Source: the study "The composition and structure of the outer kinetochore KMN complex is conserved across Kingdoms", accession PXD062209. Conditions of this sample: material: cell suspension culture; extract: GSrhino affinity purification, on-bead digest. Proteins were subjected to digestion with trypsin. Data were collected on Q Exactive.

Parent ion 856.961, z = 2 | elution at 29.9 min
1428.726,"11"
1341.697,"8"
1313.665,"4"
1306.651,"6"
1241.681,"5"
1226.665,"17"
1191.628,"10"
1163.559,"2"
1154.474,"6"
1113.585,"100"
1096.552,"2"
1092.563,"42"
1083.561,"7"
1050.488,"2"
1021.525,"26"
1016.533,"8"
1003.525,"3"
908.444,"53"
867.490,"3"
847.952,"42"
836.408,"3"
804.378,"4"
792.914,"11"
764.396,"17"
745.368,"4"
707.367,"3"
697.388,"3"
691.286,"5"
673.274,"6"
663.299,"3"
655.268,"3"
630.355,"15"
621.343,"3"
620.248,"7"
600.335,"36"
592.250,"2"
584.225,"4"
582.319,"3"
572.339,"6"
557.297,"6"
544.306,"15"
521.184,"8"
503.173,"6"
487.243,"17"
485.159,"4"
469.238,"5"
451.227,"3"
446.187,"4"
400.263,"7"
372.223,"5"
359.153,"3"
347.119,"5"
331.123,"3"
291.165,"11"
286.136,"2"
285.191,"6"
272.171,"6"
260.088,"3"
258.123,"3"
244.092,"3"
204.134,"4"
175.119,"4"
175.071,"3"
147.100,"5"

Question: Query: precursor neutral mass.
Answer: Taking the proton mass 1.00728 off the m/z and then multiplying by 2 gives 1711.907 Da.

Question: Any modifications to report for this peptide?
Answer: No, nothing to report.

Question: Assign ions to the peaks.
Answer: y(10) 1113.585; p-H2O++ 847.952; b(6) 600.335; y(11) 1226.665; b(5) 487.243; y(14)++ 764.396; y(5) 630.355; y(13) 1428.726; y(15)++ 792.914; y(9) 1016.533; y(12) 1341.697; b(11) 1083.561; y(3) 400.263; a(6) 572.339; y(10)++ 557.297; y(2) 272.171; b(3) 285.191; b(5)-H2O 469.238; b(4) 372.223; b(13) 1313.665; y(1) 175.119; b(9) 867.490; b(6)-H2O 582.319; b(7) 697.388; int(GVSD) 359.153; y(10)-NH3 1096.552

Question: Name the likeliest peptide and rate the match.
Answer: KGVSDLPGLTDTEKPR
Confidence: secure